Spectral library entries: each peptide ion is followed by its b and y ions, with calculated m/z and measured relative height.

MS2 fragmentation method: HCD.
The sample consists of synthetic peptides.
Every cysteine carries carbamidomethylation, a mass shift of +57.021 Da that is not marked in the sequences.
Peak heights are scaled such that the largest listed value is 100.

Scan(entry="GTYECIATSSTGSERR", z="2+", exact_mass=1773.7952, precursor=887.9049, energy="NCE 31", peaks={175.12: (72, "y1"), 322.14: (11, "b3"), 331.22: (95, "y2"), 451.18: (31, "b4"), 490.74: (13, "y9²⁺"), 582.80: (14, "y11²⁺"), 611.21: (18, "b5"), 662.82: (100, "y12²⁺"), 724.30: (10, "b6"), 727.34: (15, "y13²⁺"), 808.87: (15, "y14²⁺"), 980.48: (18, "y9"), 1051.51: (34, "y10")})

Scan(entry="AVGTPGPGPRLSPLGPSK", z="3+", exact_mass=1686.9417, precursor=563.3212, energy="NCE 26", peaks={171.11: (16, "b2"), 228.13: (3, "b3"), 329.18: (9, "b4"), 331.20: (1, "y3"), 388.22: (1, "y4"), 603.35: (2, "y12²⁺"), 631.86: (3, "y13²⁺"), 680.39: (80, "y14²⁺"), 730.91: (4, "y15²⁺"), 759.43: (100, "y16²⁺")})

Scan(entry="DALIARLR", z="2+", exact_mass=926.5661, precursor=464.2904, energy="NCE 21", peaks={175.12: (11, "y1"), 187.07: (6, "b2"), 288.20: (1, "y2"), 300.16: (14, "b3"), 371.26: (6, "y6²⁺"), 406.78: (100, "y7²⁺"), 413.24: (4, "b4"), 515.34: (7, "y4"), 628.43: (5, "y5"), 640.38: (3, "b6"), 753.46: (9, "b7")})

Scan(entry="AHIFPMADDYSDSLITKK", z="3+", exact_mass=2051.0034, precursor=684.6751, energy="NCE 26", peaks={147.11: (4, "y1"), 209.10: (87, "b2"), 275.21: (4, "y2"), 283.66: (4, "b5²⁺"), 322.19: (55, "b3"), 345.23: (8, "y6²⁺"), 376.26: (17, "y3"), 384.70: (8, "b7²⁺"), 446.26: (11, "y8²⁺"), 469.26: (30, "b4"), 489.34: (8, "y4"), 499.72: (2, "b9²⁺"), 527.79: (21, "y9²⁺"), 566.31: (4, "b5"), 585.31: (9, "y10²⁺"), 642.82: (9, "y11²⁺"), 678.34: (17, "y12²⁺"), 689.46: (11, "y6"), 697.35: (21, "b6"), 725.80: (2, "b13²⁺"), 768.39: (9, "b7"), 792.38: (100, "y14²⁺"), 804.48: (17, "y7"), 865.92: (98, "y15²⁺"), 883.41: (4, "b8"), 891.51: (40, "y8"), 922.46: (57, "y16²⁺"), 998.44: (38, "b9"), 1054.58: (11, "y9"), 1169.60: (6, "y10"), 1284.63: (8, "y11"), 1355.67: (9, "y12"), 1583.76: (2, "y14")})

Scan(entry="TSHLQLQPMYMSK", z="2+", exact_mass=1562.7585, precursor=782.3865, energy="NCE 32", peaks={147.11: (20, "y1"), 234.14: (44, "y2"), 326.15: (87, "b3"), 365.19: (32, "y3"), 404.72: (4, "b7²⁺"), 439.23: (35, "b4"), 453.25: (16, "b8²⁺"), 528.25: (29, "y4"), 563.28: (2, "y9²⁺"), 567.29: (35, "b5"), 600.30: (4, "b10²⁺"), 619.82: (2, "y10²⁺"), 659.29: (4, "y5"), 680.37: (28, "b6"), 688.35: (32, "y11²⁺"), 731.86: (4, "y12²⁺"), 756.34: (100, "y6"), 808.43: (41, "b7"), 884.40: (9, "y7"), 997.48: (24, "y8"), 1036.52: (12, "b9"), 1125.54: (33, "y9"), 1199.59: (10, "b10"), 1238.63: (35, "y10"), 1330.63: (3, "b11")})